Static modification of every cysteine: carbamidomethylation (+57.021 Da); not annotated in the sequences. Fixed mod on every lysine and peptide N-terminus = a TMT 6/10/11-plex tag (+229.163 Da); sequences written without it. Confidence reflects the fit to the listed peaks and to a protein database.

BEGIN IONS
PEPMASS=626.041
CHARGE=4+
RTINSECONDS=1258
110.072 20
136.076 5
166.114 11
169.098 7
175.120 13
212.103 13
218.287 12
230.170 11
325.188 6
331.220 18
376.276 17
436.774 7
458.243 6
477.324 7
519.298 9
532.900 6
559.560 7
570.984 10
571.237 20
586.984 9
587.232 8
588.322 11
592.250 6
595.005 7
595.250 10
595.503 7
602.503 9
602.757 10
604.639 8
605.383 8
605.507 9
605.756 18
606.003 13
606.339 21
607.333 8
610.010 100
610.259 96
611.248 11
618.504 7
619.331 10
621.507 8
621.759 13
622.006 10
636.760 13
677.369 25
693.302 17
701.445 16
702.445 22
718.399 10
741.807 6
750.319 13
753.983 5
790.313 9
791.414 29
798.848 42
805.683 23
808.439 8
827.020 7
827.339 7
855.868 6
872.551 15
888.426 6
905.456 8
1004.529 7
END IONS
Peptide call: TTSSANNPNLMYQDECDRR (99%)
Calculated monoisotopic mass: 2500.1274 Da | Matched intensity: 32% | Protein match: RNA helicase (Ddx17, A6HSS3) | Location: 492-510 | Organism: Rattus norvegicus
Marked peaks: y12++ (798.848); b6 (791.414); b5 (677.369); b4 (606.339); y8++ (571.237); b1 (331.220); y10++ (693.302); y11++ (750.319); y9++ (636.760); y1 (175.120); y2++ (166.114); tag ion (230.170); b4-H2O (588.322); b3 (519.298); b7 (905.456); int. PNL (325.188); y12+++ (532.900); y11-NH3++ (741.807); y13++ (855.868); b7-NH3 (888.426); imm Y (136.076)

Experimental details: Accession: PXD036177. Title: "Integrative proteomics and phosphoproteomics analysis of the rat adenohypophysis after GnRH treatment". Organism: Rattus norvegicus. The sample: material: adenohypophysis; multiplexed conditions: negative control and GnRH (gonadorelin) treated. The enzyme used for digestion was trypsin. MS/MS on Q Exactive HF, fragmentation by HCD.